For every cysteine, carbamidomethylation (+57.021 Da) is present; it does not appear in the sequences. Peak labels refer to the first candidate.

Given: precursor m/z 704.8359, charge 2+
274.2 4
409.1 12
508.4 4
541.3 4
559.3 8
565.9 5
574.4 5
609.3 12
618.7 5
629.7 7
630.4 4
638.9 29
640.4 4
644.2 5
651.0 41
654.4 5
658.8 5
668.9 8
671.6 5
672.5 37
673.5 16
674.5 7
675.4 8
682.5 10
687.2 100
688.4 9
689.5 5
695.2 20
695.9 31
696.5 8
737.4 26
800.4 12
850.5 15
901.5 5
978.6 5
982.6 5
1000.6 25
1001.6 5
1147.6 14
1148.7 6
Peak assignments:
409.1 → y(3)
508.4 → y(4)
609.3 → y(5)
737.4 → y(6)
850.5 → y(7)
978.6 → y(8)
618.7 → y(10)²⁺
559.3 → b(5)
672.5 → b(6)
800.4 → b(7)
901.5 → b(8)
1000.6 → b(9)
1147.6 → b(10)
574.4 → b(10)²⁺
638.9 → b(11)²⁺
541.3 → b(5)-H2O
654.4 → b(6)-H2O
982.6 → b(9)-H2O
274.2 → a(3)
695.9 → parent-H2O²⁺
673.5 → b(6) M+1
1001.6 → b(9) M+1
1148.7 → b(10) M+1
Match: ATEEQLKTVM[+15.9949]EN [99%]
Formula: C57H97N15O24S; Share of listed intensity explained: 54%; Backbone bonds with an ion: 9 of 11; Protein match: Albumin (ALB, P02769); Measured neutral mass: 1407.657 Da

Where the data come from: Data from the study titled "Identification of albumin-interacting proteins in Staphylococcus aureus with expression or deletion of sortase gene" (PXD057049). Species sampled: Staphylococcus aureus. Conditions of this sample: genotype: srtA deletion; treatment: albumin bait; extract: albumin pull-down. Proteins were subjected to digestion with trypsin. Precursors were fragmented using CID; instrument: LTQ Orbitrap Elite. MS2 resolution: low (0.5 m/z tolerance).